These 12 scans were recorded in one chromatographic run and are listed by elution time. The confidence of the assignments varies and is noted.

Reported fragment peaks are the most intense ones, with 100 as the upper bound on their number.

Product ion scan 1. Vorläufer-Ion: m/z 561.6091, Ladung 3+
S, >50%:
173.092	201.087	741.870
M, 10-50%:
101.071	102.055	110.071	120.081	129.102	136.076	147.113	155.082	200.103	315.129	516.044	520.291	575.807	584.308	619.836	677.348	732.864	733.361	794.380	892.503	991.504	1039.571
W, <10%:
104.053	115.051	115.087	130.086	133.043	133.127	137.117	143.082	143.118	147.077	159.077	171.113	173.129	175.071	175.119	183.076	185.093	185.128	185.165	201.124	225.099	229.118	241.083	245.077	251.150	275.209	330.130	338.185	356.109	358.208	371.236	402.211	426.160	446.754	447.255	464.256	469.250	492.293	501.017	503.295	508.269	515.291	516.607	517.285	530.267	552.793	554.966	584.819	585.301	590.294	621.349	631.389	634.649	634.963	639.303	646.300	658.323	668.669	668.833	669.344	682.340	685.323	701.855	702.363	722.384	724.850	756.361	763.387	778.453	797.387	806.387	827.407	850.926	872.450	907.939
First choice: AEEDAQFNFNKKKN
Confidence in the match: 99%
Neutral mass: 1681.805 Da
Order not shown by the fragments: A5-Q6, N10-N14
Fragment assignments: y5 at 631.389, y6 at 778.453, y7 at 892.503, y7++ at 446.754, y8 at 1039.571, y8++ at 520.291, y10++ at 619.836, y11++ at 677.348, y12++ at 741.870, y13++ at 806.387, b2 at 201.087, b3 at 330.130, y1-H2O at 115.051, y9-NH3++ at 575.807, y11-NH3++ at 668.833, y12-H2O++ at 732.864, y12-NH3++ at 733.361, y13-H2O++ at 797.387, b2-H2O at 183.076, a2 at 173.092, internal AQ at 200.103, internal ED at 245.077, internal DAQ at 315.129, immonium Q at 101.071, immonium E at 102.055, immonium F at 120.081, y7++ 13C at 447.255

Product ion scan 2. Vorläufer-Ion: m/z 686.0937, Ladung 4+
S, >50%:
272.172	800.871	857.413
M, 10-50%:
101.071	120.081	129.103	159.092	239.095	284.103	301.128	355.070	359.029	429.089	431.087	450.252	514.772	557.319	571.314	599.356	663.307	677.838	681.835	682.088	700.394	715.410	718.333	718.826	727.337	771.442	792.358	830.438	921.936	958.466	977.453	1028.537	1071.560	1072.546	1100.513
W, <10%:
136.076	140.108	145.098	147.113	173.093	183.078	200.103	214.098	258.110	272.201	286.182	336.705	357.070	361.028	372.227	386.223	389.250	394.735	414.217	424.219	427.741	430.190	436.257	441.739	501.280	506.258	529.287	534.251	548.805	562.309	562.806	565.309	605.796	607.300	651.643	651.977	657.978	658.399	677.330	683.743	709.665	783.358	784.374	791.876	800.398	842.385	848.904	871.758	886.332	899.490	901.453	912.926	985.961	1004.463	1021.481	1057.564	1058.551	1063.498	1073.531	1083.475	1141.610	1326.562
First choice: KKDQVTAQEIFQDN(deam)HEDGPTAKKL
Confidence in the match: 80%
Lower-ranked matches: KKDQVTAQEIFQ(deam)DNHEDGPTAKKL - 10%
Neutral mass: 2740.346 Da
Fragment assignments (first sequence): y11++ at 605.796, y12++ at 663.307, y13++ at 727.337, y14++ at 800.871, y14+++ at 534.251, y15++ at 857.413, y16++ at 921.936, y17++ at 985.961, y18++ at 1021.481, y23+++ at 871.758, b2++ at 129.103, b3 at 372.227, b5 at 599.356, b6 at 700.394, b7 at 771.442, b7++ at 386.223, b8 at 899.490, b8++ at 450.252, b9 at 1028.537, b9++ at 514.772, b10 at 1141.610, b10++ at 571.314, y5-NH3++ at 272.172, y13-H2O++ at 718.333, y13-NH3++ at 718.826, y14-H2O++ at 791.876, y14-NH3++ at 792.358, y15-NH3++ at 848.904, y16-H2O++ at 912.926, y17-NH3++ at 977.453, y19-NH3++ at 1063.498, b8-NH3++ at 441.739, b9-NH3++ at 506.258, b10-H2O++ at 562.309, b10-NH3++ at 562.806, prec-NH3++++ at 681.835, internal TA-CO at 145.098, internal TA at 173.093, internal AQ at 200.103, internal TAQE at 430.190, immonium Q at 101.071, immonium F at 120.081, prec-NH3++++ 13C at 682.088

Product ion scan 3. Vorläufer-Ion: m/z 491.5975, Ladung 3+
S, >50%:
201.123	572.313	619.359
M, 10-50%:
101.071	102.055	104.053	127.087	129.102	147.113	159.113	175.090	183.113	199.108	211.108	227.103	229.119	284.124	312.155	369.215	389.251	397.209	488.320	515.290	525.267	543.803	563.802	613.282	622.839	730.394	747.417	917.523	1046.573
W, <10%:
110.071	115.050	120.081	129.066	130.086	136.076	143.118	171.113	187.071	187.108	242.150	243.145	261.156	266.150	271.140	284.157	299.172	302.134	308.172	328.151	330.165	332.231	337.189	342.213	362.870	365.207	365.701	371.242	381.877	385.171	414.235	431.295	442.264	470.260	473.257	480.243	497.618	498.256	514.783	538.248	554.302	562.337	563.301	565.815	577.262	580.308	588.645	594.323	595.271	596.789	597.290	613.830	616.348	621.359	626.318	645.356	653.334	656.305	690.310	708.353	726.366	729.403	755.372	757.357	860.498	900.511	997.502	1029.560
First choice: EVTPEGLQMVKKN
Confidence in the match: 99%
Neutral mass: 1471.771 Da
Order not shown by the fragments: E1-V2, K12-N13
Fragment assignments: y2 at 261.156, y3 at 389.251, y4 at 488.320, y5 at 619.359, y6 at 747.417, y7 at 860.498, y8 at 917.523, y9 at 1046.573, y10++ at 572.313, y10+++ at 381.877, y11++ at 622.839, b2 at 229.119, b3 at 330.165, b6 at 613.282, b7 at 726.366, y1-H2O at 115.050, y2-H2O at 243.145, y3-H2O at 371.242, y6-NH3 at 730.394, y6-NH3++ at 365.701, y9-H2O++ at 514.783, y10-NH3++ at 563.802, y11-H2O++ at 613.830, b2-H2O at 211.108, b3-H2O at 312.155, b5-H2O at 538.248, b6-H2O at 595.271, b7-H2O at 708.353, a1 at 102.055, a2 at 201.123, internal GL-CO at 143.118, internal GL at 171.113, internal EG at 187.071, internal TP at 199.108, internal PE at 227.103, internal LQ at 242.150, internal PEG at 284.124, internal GLQ at 299.172, internal TPE at 328.151, internal TPEG at 385.171, internal PEGL at 397.209, internal PEGLQ at 525.267, internal PEGLQM at 656.305, immonium Q at 101.071, immonium M at 104.053

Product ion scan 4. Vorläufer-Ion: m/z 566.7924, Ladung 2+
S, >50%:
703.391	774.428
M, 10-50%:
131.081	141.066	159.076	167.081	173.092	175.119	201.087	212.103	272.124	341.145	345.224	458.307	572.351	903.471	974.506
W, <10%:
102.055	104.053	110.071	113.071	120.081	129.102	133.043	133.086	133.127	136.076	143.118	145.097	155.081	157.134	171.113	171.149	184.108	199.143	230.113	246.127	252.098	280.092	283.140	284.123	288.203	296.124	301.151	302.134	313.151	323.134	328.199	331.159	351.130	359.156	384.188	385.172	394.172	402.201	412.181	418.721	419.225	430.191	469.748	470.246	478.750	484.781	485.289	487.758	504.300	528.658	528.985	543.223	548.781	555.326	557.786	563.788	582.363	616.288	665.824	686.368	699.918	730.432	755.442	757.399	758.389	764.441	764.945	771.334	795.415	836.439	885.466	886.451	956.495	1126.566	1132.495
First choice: GTAEAMNLGIR
Confidence in the match: 99%
Neutral mass: 1131.570 Da
Order not shown by the fragments: G1-T2
Fragment assignments: y1 at 175.119, y2 at 288.203, y3 at 345.224, y4 at 458.307, y5 at 572.351, y6 at 703.391, y7 at 774.428, y8 at 903.471, y9 at 974.506, y9++ at 487.758, b2 at 159.076, b3 at 230.113, b4 at 359.156, b5 at 430.191, y3-NH3 at 328.199, y5-NH3 at 555.326, y6-NH3 at 686.368, y7-NH3 at 757.399, y8-H2O at 885.466, y8-NH3 at 886.451, y9-H2O at 956.495, y9-H2O++ at 478.750, b2-H2O at 141.066, b3-H2O at 212.103, b4-H2O at 341.145, b5-H2O at 412.181, b6-H2O at 543.223, b8-NH3 at 771.334, a2 at 131.081, a4 at 331.159, a5 at 402.201, prec-H2O++ at 557.786, internal LG-CO at 143.118, internal TA-CO at 145.097, internal TA-H2O at 155.081, internal LG at 171.113, internal TA at 173.092, internal AE at 201.087, internal AEA at 272.124, internal TAE-H2O at 284.123, internal TAE at 302.134, immonium E at 102.055, immonium M at 104.053

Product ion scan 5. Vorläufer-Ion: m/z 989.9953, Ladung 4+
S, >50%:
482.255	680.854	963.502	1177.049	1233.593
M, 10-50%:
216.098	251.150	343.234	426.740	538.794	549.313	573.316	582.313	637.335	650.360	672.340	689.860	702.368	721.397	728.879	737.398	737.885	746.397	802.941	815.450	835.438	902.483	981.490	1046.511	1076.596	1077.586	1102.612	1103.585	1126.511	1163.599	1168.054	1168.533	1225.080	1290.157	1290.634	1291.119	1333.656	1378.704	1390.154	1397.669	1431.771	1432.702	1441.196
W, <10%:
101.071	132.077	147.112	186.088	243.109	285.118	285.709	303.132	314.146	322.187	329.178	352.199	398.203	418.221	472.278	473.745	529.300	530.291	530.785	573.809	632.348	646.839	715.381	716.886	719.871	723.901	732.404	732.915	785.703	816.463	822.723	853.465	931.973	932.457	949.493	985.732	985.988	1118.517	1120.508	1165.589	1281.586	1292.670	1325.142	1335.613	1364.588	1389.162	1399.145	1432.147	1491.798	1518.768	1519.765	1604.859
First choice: LHANLTANQLSQSLITC(cam)NDSQ(deam)ESSKLSSLETEPVKL
Confidence in the match: 70%
Lower-ranked matches: LHANLTANQLSQSLITC(cam)N(deam)DSQESSKLSSLETEPVKL - 25%
Neutral mass: 3955.952 Da
Fragment assignments (first sequence): y7 at 815.450, y10 at 1102.612, y17++ at 931.973, y19++ at 1046.511, y20++ at 1126.511, y21++ at 1177.049, y22++ at 1233.593, y22+++ at 822.723, y23++ at 1290.157, y24++ at 1333.656, y25++ at 1397.669, y26++ at 1441.196, b2 at 251.150, b3 at 322.187, b5 at 549.313, b6 at 650.360, b7 at 721.397, b8 at 835.438, b8++ at 418.221, b9 at 963.502, b9++ at 482.255, b10 at 1076.596, b10++ at 538.794, b11 at 1163.599, b11++ at 582.313, b13 at 1378.704, b13++ at 689.860, b14 at 1491.798, b14++ at 746.397, b15 at 1604.859, b15++ at 802.941, b16++ at 853.465, b27+++ at 981.490, y21-H2O++ at 1168.054, y21-NH3++ at 1168.533, y22-NH3++ at 1225.080, y24-NH3++ at 1325.142, y25-NH3++ at 1389.162, y26-NH3++ at 1432.702, b6-H2O at 632.348, b7-H2O++ at 352.199, b9-NH3++ at 473.745, b10-NH3++ at 530.291, b11-H2O++ at 573.316, b11-NH3++ at 573.809, b12-H2O++ at 637.335, b13-H2O++ at 680.854, b14-H2O++ at 737.398, b14-NH3++ at 737.885, prec-NH3++++ at 985.732, internal AN at 186.088, internal SQ at 216.098, internal NQ at 243.109, internal SQS-H2O at 285.118, internal SQS at 303.132, internal ANQ at 314.146, internal NLT at 329.178, immonium Q at 101.071, prec-NH3++++ 13C at 985.988

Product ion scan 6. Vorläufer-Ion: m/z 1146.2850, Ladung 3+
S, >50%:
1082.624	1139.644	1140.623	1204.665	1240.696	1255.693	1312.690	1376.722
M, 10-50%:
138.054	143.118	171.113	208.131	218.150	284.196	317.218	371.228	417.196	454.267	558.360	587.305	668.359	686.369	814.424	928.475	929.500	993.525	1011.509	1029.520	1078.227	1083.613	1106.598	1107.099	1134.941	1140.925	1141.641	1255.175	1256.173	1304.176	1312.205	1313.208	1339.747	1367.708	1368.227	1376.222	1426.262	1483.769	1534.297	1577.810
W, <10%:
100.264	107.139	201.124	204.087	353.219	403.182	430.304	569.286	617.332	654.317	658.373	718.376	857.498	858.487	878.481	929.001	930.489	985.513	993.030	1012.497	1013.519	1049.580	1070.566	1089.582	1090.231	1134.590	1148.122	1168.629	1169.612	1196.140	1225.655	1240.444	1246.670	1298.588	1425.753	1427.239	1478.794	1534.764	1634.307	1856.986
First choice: AVLSTDVQNTPVNLQTSSKVTGPGAEAVQIVAKN
Confidence in the match: 90%
Neutral mass: 3435.833 Da
Order not shown by the fragments: A1-V2, T5-D6, P11-V12, S17-P23, G24-N34
Fragment assignments: y18++ at 878.481, y19 at 1856.986, y19++ at 929.001, y20++ at 993.030, y21++ at 1049.580, y22++ at 1106.598, y24++ at 1204.665, y25++ at 1255.175, y26++ at 1312.205, y27++ at 1376.222, y28++ at 1425.753, y32+++ at 1089.582, b2 at 171.113, b3 at 284.196, b4 at 371.228, b6 at 587.305, b7 at 686.369, b8 at 814.424, b9 at 928.475, b10 at 1029.520, b12 at 1225.655, b23++ at 1169.612, y24-NH3++ at 1196.140, y25-NH3++ at 1246.670, y27-NH3++ at 1367.708, b4-H2O at 353.219, b5-H2O at 454.267, b6-H2O at 569.286, b7-H2O at 668.359, b10-H2O at 1011.509, b10-NH3 at 1012.497, a2 at 143.118, a7 at 658.373, prec-NH3+++ at 1140.623, internal STDV at 403.182, internal LSTD at 417.196, y20++ 13C at 993.525, y22++ 13C at 1107.099, y27++ 13C at 1376.722, y28++ 13C at 1426.262

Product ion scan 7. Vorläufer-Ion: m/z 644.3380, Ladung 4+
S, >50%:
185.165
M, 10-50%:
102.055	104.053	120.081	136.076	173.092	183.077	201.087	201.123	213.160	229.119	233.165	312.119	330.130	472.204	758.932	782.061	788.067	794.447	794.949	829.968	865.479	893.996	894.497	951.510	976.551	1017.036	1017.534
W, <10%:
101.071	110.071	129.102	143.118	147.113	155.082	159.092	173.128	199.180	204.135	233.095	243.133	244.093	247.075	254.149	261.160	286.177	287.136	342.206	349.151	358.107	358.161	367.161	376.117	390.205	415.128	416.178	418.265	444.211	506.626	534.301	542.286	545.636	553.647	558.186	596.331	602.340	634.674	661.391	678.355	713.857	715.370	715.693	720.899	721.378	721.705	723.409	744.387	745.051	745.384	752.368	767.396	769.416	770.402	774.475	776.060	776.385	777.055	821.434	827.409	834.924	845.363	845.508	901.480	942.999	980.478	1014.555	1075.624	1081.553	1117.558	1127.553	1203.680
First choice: LVEAEMDGAAAAKQ(deam)VMALKDTIGKL
Confidence in the match: 90%
Neutral mass: 2573.323 Da
Order not shown by the fragments: L1-V2, K13-L18, K19-T21, I22-L25
Fragment assignments: y7 at 774.475, y13++ at 723.409, y14++ at 758.932, y15++ at 794.447, y16++ at 829.968, y16+++ at 553.647, y17++ at 865.479, y18++ at 893.996, y18+++ at 596.331, y19++ at 951.510, y19+++ at 634.674, y20++ at 1017.036, y20+++ at 678.355, y21++ at 1081.553, y21+++ at 721.378, y22+++ at 745.051, y23+++ at 788.067, b2 at 213.160, b3 at 342.206, b5 at 542.286, b8 at 845.363, b21+++ at 715.693, y19-NH3++ at 942.999, a2 at 185.165, internal EMD at 376.117, immonium E at 102.055, immonium M at 104.053, y22+++ 13C at 745.384, y15++ 13C at 794.949, y18++ 13C at 894.497, y20++ 13C at 1017.534

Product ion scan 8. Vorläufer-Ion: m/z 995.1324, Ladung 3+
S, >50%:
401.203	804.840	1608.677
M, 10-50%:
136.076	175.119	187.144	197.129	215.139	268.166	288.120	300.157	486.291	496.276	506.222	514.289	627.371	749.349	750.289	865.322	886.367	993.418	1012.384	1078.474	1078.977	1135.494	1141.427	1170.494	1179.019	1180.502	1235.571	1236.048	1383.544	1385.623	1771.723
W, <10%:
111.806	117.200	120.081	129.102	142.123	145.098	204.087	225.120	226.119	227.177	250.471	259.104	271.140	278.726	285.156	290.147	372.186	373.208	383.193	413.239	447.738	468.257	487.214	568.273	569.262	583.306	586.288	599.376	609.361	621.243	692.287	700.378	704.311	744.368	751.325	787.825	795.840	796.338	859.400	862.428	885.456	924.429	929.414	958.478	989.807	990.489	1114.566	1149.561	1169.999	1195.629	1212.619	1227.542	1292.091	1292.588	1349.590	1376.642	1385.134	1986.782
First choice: ITADLLSNGIDVYPQ(deam)KEFDEDSEDRL
Confidence in the match: 90%
Neutral mass: 2982.375 Da
Order not shown by the fragments: I1-T2, D11-V12, P14-L26
Fragment assignments: y13 at 1608.677, y13++ at 804.840, y14 at 1771.723, y14++ at 886.367, y16++ at 993.418, y18++ at 1078.474, y19++ at 1135.494, y20++ at 1179.019, y21++ at 1235.571, y22++ at 1292.091, y23++ at 1349.590, y24++ at 1385.134, b2 at 215.139, b4 at 401.203, b5 at 514.289, b6 at 627.371, b9 at 885.456, b12 at 1212.619, y13-H2O++ at 795.840, y13-NH3++ at 796.338, y20-H2O++ at 1169.999, y20-NH3++ at 1170.494, y24-NH3++ at 1376.642, b2-H2O at 197.129, b3-H2O at 268.166, b4-H2O at 383.193, b5-H2O at 496.276, b6-H2O at 609.361, b12-NH3 at 1195.629, a2 at 187.144, a5 at 486.291, internal SNG at 259.104, internal LSNG at 372.186, internal ADLL at 413.239, immonium F at 120.081, immonium Y at 136.076, y18++ 13C at 1078.977, y22++ 13C at 1292.588

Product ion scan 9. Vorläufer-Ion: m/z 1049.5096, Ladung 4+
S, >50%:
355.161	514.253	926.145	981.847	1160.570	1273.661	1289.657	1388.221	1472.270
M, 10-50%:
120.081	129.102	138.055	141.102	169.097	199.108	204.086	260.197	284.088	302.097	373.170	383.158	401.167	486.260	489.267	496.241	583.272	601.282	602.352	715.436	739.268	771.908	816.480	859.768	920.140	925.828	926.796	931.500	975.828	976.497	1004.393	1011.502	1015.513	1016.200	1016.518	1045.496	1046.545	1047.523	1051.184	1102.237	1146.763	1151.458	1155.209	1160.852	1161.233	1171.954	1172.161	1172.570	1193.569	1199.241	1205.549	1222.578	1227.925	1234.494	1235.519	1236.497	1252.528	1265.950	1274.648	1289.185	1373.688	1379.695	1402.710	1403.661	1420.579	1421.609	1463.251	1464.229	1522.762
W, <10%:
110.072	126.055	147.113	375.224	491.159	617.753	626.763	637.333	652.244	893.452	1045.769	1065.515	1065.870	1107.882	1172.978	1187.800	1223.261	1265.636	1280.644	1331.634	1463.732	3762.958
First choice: EGDVLSNC(cam)EFTPAPTPQEHLTKN(deam)LELNDDTILNDIKL
Confidence in the match: 50%
Lower-ranked matches: EGDVLSNC(cam)EFTPAPTPQ(deam)EHLTKNLELNDDTILNDIKL - 25%; EGDVLSNC(cam)EFTPAPTPQEHLTKNLELN(deam)DDTILNDIKL - 15%
Neutral mass: 4194.009 Da
Fragment assignments (first sequence): y2 at 260.197, y5 at 602.352, y6 at 715.436, y11 at 1273.661, y11++ at 637.333, y22++ at 1289.185, y23+++ at 893.452, y24++ at 1388.221, y24+++ at 925.828, y26++ at 1472.270, y26+++ at 981.847, y27+++ at 1015.513, y32+++ at 1227.925, y33+++ at 1265.636, b3 at 302.097, b4 at 401.167, b5 at 514.253, b6 at 601.282, b9 at 1004.393, b10 at 1151.458, b11 at 1252.528, b13 at 1420.579, y22-NH3++ at 1280.644, y24-NH3++ at 1379.695, y26-H2O++ at 1463.251, y26-NH3++ at 1463.732, b3-H2O at 284.088, b4-H2O at 383.158, b5-H2O at 496.241, b6-H2O at 583.272, b11-H2O at 1234.494, b24-H2O++ at 1331.634, a4 at 373.170, internal PA-CO at 141.102, internal PA at 169.097, internal TP at 199.108, internal PQE at 355.161, internal SNC(cam)E at 491.159, immonium H at 110.072, immonium F at 120.081, y26-NH3++ 13C at 1464.229

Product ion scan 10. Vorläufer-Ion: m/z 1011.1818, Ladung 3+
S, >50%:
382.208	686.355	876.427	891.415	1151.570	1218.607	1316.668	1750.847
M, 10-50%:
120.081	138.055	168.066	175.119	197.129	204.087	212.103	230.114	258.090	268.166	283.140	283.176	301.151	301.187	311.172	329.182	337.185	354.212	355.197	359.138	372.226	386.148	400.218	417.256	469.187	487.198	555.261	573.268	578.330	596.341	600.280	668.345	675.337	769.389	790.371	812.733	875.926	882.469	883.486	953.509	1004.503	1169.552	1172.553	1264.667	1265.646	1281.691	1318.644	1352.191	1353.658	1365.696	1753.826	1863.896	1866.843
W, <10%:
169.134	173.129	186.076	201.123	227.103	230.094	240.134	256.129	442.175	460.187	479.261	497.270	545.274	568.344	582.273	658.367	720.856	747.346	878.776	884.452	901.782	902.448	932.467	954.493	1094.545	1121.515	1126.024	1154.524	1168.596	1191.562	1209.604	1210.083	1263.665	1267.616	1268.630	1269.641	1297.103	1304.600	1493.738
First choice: AGTVAPVPC(cam)TTLLPC(cam)Q(deam)TLFLTDEEKRL
Confidence in the match: 90%
Neutral mass: 3030.524 Da
Order not shown by the fragments: A1-T3, P8-L12, P14-L27
Fragment assignments: y14 at 1750.847, y14++ at 875.926, y15++ at 932.467, y20++ at 1218.607, y22++ at 1316.668, y23++ at 1352.191, b3 at 230.114, b4 at 329.182, b5 at 400.218, b6 at 497.270, b7 at 596.341, b12 at 1168.596, b13 at 1281.691, y20-H2O++ at 1209.604, y20-NH3++ at 1210.083, b3-H2O at 212.103, b4-H2O at 311.172, b5-H2O at 382.208, b6-H2O at 479.261, b7-H2O at 578.330, b13-H2O at 1263.665, a4 at 301.187, a5 at 372.226, a7 at 568.344, internal VAP at 268.166, internal PC(cam)T at 359.138, internal PC(cam)TT at 460.187, internal PVPC(cam)T at 555.261, internal PC(cam)TTL at 573.268, internal PC(cam)TTLL at 686.355, immonium F at 120.081, y14++ 13C at 876.427

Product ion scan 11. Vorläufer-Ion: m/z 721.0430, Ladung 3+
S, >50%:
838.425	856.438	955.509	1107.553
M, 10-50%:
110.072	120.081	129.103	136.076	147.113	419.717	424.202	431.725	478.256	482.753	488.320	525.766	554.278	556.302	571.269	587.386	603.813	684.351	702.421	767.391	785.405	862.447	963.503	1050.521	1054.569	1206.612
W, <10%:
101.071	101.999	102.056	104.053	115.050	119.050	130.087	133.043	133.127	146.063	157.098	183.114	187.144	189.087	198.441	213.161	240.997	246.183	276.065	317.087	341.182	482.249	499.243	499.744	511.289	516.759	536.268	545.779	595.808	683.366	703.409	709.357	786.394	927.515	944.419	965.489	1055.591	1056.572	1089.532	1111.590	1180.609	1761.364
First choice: (ac)-MLHFLTAVVGSTC(cam)DVKVKN
Confidence in the match: 99%
Neutral mass: 2160.107 Da
Order not shown by the fragments: M1-H3, K16-N19
Fragment assignments: y4 at 488.320, y5 at 587.386, y6 at 702.421, y7 at 862.447, y7++ at 431.725, y8 at 963.503, y8++ at 482.249, y9 at 1050.521, y9++ at 525.766, y10 at 1107.553, y10++ at 554.278, y11 at 1206.612, y11++ at 603.813, b3 at 424.202, b4 at 571.269, b5 at 684.351, b6 at 785.405, b7 at 856.438, b8 at 955.509, b8++ at 478.256, b9 at 1054.569, b10 at 1111.590, b10++ at 556.302, y1-H2O at 115.050, y9-H2O++ at 516.759, y10-H2O at 1089.532, b6-H2O at 767.391, b7-H2O at 838.425, b7-H2O++ at 419.717, b11-H2O at 1180.609, a1 at 146.063, a8 at 927.515, internal VG-CO at 129.103, internal VG at 157.098, internal ST at 189.087, internal C(cam)D at 276.065, immonium M at 104.053, immonium H at 110.072, immonium F at 120.081, immonium C(cam) at 133.043

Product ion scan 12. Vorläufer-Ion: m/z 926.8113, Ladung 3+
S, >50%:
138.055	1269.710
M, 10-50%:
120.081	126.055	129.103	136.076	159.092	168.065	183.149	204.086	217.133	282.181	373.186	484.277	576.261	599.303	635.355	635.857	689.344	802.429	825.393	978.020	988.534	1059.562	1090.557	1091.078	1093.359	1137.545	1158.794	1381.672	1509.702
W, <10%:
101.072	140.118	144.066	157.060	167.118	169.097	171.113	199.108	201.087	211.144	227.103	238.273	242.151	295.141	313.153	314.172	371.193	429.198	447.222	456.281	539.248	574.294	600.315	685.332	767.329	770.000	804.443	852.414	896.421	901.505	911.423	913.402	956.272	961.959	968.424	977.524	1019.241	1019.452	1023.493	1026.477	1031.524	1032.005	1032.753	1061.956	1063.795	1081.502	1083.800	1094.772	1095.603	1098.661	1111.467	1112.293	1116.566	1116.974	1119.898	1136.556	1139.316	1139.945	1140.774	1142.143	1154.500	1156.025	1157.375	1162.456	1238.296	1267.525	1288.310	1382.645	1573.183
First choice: GLAELDPEPTNPFQPIASVIIENEGK
Confidence in the match: 99%
Neutral mass: 2777.412 Da
Order not shown by the fragments: G1-L2, P7-E8, P9-T10, P12-F13, P15-I16, N23-K26
Fragment assignments: y4 at 447.222, y5 at 576.261, y6 at 689.344, y7 at 802.429, y8 at 901.505, y9 at 988.534, y10 at 1059.562, y12 at 1269.710, y12++ at 635.355, y18++ at 977.524, y20++ at 1090.557, b2 at 171.113, b3 at 242.151, b4 at 371.193, b5 at 484.277, b6 at 599.303, b8 at 825.393, b10 at 1023.493, b11 at 1137.545, b13 at 1381.672, b14 at 1509.702, y1-H2O at 129.103, a5 at 456.281, internal PIA at 282.181, internal PTN-H2O at 295.141, internal PTN at 313.153, internal LAE at 314.172, internal PFQ at 373.186, internal AELD at 429.198, internal PEPTN at 539.248, internal PTNPFQ at 685.332, immonium Q at 101.072, immonium F at 120.081, y12++ 13C at 635.857

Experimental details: Biological source: Homo sapiens. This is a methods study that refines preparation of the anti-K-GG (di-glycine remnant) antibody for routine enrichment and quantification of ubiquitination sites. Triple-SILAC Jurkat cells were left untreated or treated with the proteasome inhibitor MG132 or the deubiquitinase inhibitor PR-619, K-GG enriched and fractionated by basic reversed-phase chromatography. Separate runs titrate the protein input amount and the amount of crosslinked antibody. Recorded for this sample: strain: Jurkat; extract: K-GG peptide immunoprecipitation; method: SILAC triple labelling (light/medium/heavy), basic reversed-phase fractionation; fraction: basic reversed-phase fraction 7. Fragmentation type: HCD.